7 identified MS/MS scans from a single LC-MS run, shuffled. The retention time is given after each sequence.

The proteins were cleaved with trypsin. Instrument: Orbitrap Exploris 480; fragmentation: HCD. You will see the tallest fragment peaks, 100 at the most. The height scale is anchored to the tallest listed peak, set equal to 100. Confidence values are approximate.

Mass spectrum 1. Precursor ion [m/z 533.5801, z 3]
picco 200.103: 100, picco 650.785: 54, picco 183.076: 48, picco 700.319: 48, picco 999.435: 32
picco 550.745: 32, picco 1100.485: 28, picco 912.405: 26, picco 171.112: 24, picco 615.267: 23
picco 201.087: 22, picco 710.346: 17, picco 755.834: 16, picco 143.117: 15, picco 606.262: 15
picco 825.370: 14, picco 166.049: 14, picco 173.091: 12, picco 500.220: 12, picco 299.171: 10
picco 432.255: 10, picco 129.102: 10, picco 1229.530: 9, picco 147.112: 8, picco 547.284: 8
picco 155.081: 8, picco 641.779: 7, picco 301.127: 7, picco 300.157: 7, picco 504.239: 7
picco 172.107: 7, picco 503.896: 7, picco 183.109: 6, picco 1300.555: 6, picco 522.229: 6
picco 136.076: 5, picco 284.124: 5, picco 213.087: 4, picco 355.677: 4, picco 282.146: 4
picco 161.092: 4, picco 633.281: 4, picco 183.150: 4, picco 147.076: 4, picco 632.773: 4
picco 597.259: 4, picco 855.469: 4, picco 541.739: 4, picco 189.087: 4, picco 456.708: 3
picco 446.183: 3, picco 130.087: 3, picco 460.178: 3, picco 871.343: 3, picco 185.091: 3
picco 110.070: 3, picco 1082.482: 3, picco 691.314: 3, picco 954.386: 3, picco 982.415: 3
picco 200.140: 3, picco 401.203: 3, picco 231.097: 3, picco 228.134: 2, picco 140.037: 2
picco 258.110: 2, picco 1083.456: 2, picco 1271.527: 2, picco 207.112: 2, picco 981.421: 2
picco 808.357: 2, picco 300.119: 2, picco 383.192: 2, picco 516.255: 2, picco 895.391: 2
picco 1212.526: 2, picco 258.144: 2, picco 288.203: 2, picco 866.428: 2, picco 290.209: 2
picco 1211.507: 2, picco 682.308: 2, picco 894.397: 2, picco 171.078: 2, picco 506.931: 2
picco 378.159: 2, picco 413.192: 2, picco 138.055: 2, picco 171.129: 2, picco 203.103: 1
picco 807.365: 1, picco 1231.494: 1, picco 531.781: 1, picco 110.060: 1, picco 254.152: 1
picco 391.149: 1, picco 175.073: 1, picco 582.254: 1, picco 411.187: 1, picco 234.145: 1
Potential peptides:
1. AQVAETSSDYDREK (confidence 99%)
Peak annotations: 200.103 (b2), 650.785 (y11²⁺), 183.076 (b2-NH3), 700.319 (y12²⁺), 999.435 (y8), 550.745 (y9²⁺), 1100.485 (y9), 912.405 (y7), 171.112 (int VA), 615.267 (y10²⁺), 201.087 (int AE), 710.346 (y5), 755.834 (y13-NH3²⁺), 143.117 (int VA-CO), 606.262 (y10-H2O²⁺), 825.370 (y6), 173.091 (int AE-CO), 500.220 (y8²⁺), 299.171 (b3), 432.255 (y3), 129.102 (y1-H2O), 1229.530 (y10), 147.112 (y1), 547.284 (y4), 641.779 (y11-H2O²⁺), 300.157 (int VAE), 172.107 (a2), 1300.555 (y11), 136.076 (imm(Y)), 213.087 (int ET-H2O), 355.677 (y5²⁺), 282.146 (b3-NH3), 161.092 (int TS-CO), 147.076 (int SS-CO), 541.739 (y9-H2O²⁺), 189.087 (int TS), 456.708 (y7²⁺), 130.087 (y1-NH3), 1082.482 (y9-H2O), 691.314 (y12-H2O²⁺), 982.415 (y8-NH3), 200.140 (int QV-CO), 401.203 (int VAET), 231.097 (int ET), 228.134 (int QV), 1083.456 (y9-NH3), 981.421 (y8-H2O), 258.144 (y2-H2O), 1211.507 (y10-H2O), 894.397 (y7-H2O), 171.078 (int TS-H2O), 413.192 (y6²⁺), 203.103 (int ET-CO), 807.365 (y6-H2O), 175.073 (int SS)
Recorded at 15.9 min

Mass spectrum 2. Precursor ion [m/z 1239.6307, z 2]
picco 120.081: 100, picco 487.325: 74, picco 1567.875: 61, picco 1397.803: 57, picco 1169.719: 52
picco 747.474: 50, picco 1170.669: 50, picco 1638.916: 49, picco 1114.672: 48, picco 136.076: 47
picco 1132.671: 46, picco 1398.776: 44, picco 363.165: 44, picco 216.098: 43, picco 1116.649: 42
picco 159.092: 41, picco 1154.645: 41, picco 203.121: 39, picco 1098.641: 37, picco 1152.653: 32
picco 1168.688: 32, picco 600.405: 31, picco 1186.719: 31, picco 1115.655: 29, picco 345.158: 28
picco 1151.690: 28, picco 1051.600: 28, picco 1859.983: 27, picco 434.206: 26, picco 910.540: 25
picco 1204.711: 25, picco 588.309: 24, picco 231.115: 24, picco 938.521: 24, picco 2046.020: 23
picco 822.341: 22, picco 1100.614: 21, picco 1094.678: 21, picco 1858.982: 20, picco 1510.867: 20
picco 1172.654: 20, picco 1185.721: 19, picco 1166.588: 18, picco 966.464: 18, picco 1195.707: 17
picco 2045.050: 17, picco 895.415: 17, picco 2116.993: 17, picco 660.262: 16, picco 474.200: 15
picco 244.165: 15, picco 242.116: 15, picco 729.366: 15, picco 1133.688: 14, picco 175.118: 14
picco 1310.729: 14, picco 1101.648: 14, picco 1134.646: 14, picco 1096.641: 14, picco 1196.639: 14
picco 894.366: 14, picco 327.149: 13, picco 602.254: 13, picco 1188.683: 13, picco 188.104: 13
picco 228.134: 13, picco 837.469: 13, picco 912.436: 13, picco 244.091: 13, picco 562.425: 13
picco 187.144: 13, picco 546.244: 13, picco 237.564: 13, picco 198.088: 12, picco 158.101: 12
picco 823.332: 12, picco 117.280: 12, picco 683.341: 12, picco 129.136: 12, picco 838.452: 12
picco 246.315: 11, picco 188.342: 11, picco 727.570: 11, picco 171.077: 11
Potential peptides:
1. NTFAGEGYAGLSDTALYFIGGIIK (confidence 99%)
Peak annotations: 120.081 (imm(F)), 487.325 (y5), 1567.875 (y15), 747.474 (y7), 1638.916 (y16), 136.076 (imm(Y)), 363.165 (b3), 216.098 (b2), 600.405 (y6), 345.158 (b3-H2O), 1859.983 (y18 13C), 434.206 (b4), 910.540 (y8), 822.341 (b8-H2O), 1094.678 (y10), 1858.982 (y18), 1510.867 (y14), 1195.707 (y11), 2045.050 (y20), 660.262 (b7-NH3), 474.200 (b5-NH3), 1310.729 (y12), 894.366 (b9-NH3), 602.254 (b6-H2O), 188.104 (a2), 228.134 (int IGG), 244.091 (int GEG), 198.088 (b2-H2O), 823.332 (b8-NH3)
Recorded at 40.2 min

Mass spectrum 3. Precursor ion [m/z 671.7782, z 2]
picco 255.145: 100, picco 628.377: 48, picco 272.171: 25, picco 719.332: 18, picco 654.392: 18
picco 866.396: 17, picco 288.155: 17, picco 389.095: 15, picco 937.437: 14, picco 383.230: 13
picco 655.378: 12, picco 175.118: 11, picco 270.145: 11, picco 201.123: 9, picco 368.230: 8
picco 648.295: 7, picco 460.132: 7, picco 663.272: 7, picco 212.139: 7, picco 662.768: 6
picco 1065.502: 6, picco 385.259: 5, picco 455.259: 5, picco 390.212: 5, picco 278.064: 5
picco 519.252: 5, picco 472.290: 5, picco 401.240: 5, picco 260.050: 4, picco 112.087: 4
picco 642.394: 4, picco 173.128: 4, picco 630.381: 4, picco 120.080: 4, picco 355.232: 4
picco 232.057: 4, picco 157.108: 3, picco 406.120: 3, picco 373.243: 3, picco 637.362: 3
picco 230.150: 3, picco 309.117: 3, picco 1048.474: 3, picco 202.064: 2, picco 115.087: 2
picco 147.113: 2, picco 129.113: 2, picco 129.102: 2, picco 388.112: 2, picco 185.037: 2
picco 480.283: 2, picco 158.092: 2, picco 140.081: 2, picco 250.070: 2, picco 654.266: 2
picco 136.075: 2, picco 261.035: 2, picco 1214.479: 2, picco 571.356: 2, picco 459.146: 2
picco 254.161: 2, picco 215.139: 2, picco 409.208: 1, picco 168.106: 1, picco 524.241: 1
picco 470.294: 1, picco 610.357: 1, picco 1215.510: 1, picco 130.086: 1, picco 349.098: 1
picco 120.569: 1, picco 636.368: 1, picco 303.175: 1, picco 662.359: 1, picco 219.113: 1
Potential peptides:
1. QC(mmts)QAFAEESGAR (confidence 99%)
Peak annotations: 719.332 (y7), 866.396 (y8), 389.095 (b3-NH3), 937.437 (y9), 175.118 (y1), 648.295 (y6), 460.132 (b4-NH3), 663.272 (precursor-NH3²⁺), 662.768 (precursor-H2O²⁺), 1065.502 (y10), 390.212 (y4), 278.064 (b2), 519.252 (y5), 260.050 (b2-H2O), 112.087 (imm(R-NH3)), 120.080 (imm(F)), 157.108 (y1-H2O), 406.120 (b3), 1048.474 (y10-NH3), 129.113 (imm(R)), 388.112 (b3-H2O), 158.092 (y1-NH3), 250.070 (a2), 261.035 (b2-NH3), 1214.479 (y11), 459.146 (b4-H2O), 524.241 (y10-H2O²⁺), 349.098 (int C(mmts)QA), 303.175 (y3)
Recorded at 22.0 min

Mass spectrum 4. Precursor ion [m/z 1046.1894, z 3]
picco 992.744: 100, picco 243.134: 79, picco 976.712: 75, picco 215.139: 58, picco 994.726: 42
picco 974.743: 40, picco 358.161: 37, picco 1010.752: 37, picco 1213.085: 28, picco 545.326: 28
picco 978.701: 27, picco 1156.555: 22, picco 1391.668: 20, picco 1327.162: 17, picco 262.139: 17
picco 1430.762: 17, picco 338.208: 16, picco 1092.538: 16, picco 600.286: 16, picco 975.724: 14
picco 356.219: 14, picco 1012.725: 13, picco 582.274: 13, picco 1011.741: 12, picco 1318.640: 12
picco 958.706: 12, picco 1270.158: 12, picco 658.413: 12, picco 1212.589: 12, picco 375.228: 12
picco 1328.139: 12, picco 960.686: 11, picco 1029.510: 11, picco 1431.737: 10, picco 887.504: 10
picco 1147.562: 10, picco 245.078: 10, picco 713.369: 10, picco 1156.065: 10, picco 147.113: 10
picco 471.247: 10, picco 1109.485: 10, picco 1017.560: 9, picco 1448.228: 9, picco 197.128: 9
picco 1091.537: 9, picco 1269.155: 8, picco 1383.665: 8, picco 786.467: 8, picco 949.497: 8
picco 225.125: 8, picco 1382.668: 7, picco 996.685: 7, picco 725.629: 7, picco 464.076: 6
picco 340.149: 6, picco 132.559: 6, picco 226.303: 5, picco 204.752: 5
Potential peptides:
1. ELLEDILEDQEEHIDWLETQLGLIDK (confidence 99%)
Peak annotations: 243.134 (b2), 215.139 (a2), 358.161 (int LED), 1213.085 (y20²⁺ 13C), 545.326 (y5), 262.139 (y2), 1430.762 (y12), 338.208 (b3-H2O), 600.286 (b5), 356.219 (b3), 582.274 (b5-H2O), 658.413 (y6), 1212.589 (y20²⁺), 375.228 (y3), 887.504 (y8), 1147.562 (y19-NH3²⁺), 713.369 (b6), 1156.065 (y19²⁺), 147.113 (y1), 471.247 (int LLED), 1091.537 (y18²⁺), 1269.155 (y21²⁺), 786.467 (y7), 225.125 (b2-H2O), 1382.668 (y23-NH3²⁺), 340.149 (int LED-H2O)
Recorded at 41.8 min

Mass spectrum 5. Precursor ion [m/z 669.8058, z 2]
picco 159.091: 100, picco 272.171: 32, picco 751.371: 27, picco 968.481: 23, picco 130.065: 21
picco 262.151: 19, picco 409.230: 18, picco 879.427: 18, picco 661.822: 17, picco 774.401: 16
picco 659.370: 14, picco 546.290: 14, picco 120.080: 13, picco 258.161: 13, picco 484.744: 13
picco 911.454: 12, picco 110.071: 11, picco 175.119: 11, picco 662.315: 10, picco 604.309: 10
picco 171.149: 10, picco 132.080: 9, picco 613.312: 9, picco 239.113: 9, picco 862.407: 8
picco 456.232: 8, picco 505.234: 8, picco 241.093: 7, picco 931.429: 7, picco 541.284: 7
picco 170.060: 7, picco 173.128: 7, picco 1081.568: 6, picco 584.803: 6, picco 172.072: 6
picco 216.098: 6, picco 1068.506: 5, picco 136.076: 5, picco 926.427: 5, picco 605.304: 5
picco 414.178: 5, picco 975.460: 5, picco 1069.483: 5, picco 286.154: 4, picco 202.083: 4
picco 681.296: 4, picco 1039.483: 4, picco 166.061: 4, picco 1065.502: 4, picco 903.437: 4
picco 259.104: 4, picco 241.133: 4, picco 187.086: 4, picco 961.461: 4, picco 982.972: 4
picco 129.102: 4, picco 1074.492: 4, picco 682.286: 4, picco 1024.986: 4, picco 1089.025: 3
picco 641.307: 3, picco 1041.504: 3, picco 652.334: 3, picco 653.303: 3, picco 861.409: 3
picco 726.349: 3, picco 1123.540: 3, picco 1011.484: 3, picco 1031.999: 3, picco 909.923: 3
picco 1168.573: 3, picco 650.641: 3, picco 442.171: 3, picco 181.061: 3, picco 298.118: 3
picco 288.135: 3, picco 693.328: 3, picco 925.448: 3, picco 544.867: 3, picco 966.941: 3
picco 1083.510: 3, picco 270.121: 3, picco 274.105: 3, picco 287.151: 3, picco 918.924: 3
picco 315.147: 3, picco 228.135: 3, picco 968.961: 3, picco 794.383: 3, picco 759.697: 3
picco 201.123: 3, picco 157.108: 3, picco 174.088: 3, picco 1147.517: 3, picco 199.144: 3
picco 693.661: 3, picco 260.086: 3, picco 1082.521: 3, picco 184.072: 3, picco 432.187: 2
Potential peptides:
1. GDTWQFVQDSR (confidence 99%)
Peak annotations: 159.091 (imm(W)), 751.371 (y6), 262.151 (y2), 879.427 (y7), 120.080 (imm(F)), 175.119 (y1), 604.309 (y5), 862.407 (y7-NH3), 505.234 (y4), 1065.502 (y8), 641.307 (y10²⁺), 861.409 (y7-H2O), 442.171 (b4-H2O), 274.105 (b3), 157.108 (y1-H2O)
Recorded at 26.2 min

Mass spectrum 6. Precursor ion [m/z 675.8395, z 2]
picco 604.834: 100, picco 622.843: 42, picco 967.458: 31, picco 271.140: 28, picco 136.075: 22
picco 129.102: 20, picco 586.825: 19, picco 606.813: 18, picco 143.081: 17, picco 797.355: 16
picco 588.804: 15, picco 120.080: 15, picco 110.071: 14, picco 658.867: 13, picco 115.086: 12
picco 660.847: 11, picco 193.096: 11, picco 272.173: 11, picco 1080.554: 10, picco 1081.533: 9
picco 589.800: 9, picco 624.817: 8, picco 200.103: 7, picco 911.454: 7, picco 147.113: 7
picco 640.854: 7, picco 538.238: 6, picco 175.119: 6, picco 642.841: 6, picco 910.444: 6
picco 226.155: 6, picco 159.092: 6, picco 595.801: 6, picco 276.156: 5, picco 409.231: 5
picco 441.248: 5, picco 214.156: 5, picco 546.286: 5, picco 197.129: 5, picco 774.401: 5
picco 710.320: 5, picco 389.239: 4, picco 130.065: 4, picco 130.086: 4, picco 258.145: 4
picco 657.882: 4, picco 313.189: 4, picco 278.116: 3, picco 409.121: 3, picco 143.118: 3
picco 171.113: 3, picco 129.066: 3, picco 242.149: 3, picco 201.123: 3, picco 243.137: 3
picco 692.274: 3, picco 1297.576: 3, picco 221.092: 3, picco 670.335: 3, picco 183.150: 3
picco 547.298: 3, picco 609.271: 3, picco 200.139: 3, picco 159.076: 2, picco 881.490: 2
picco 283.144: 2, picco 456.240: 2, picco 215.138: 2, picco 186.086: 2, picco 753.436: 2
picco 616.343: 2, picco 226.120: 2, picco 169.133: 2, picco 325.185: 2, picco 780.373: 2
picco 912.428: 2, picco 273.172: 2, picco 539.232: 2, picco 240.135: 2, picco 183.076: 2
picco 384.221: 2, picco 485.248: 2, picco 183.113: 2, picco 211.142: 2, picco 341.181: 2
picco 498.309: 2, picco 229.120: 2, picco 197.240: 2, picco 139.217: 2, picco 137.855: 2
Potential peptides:
1. AAQLGLSTAC(mmts)IEK (confidence 99%)
Peak annotations: 967.458 (y9), 271.140 (b3), 129.102 (y1-H2O), 143.081 (b2), 797.355 (y7), 115.086 (a2), 1080.554 (y10), 911.454 (y8 13C), 147.113 (y1), 538.238 (y4), 910.444 (y8), 595.801 (y11-H2O²⁺), 276.156 (y2), 441.248 (b5), 710.320 (y6), 389.239 (y3), 130.086 (y1-NH3), 258.145 (y2-H2O), 313.189 (int AQL), 409.121 (int STAC(mmts)), 609.271 (y5), 384.221 (b4)
Recorded at 27.4 min

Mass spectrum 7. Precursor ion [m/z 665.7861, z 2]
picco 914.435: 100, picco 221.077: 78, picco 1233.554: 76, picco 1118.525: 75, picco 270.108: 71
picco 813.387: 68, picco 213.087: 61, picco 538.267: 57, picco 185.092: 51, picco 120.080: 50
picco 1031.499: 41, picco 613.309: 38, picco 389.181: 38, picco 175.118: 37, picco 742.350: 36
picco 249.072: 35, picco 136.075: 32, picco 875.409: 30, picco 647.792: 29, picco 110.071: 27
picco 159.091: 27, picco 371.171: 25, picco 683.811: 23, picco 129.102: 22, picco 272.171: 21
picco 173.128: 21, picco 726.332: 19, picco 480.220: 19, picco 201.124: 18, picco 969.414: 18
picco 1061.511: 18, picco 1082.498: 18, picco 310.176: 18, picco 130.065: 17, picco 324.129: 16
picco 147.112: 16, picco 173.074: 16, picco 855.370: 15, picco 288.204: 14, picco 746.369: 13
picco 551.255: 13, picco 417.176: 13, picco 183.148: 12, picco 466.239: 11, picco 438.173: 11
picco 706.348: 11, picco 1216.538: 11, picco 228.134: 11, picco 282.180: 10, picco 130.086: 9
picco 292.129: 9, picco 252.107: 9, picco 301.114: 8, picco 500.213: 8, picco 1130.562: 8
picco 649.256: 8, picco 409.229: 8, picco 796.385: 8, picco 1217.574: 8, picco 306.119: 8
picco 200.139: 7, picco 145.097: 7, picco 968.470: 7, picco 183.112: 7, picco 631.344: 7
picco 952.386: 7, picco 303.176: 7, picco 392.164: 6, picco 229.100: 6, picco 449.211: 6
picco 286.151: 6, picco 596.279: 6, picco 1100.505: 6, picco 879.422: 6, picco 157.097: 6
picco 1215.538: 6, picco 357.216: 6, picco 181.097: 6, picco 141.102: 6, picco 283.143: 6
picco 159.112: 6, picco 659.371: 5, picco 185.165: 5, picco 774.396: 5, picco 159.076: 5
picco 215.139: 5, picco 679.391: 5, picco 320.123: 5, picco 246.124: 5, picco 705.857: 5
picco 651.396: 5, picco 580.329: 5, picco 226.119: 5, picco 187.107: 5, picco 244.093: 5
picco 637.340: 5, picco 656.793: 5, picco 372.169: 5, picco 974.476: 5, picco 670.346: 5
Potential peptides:
1. C(mmts)VLNEGMPMYK (confidence 99%)
Peak annotations: 221.077 (a2), 538.267 (y4), 249.072 (b2), 136.075 (imm(Y)), 129.102 (y1-H2O), 726.332 (y6), 969.414 (y8), 1082.498 (y9), 310.176 (y2), 147.112 (y1), 855.370 (y7), 130.086 (y1-NH3), 952.386 (y8-NH3)
Recorded at 27.5 min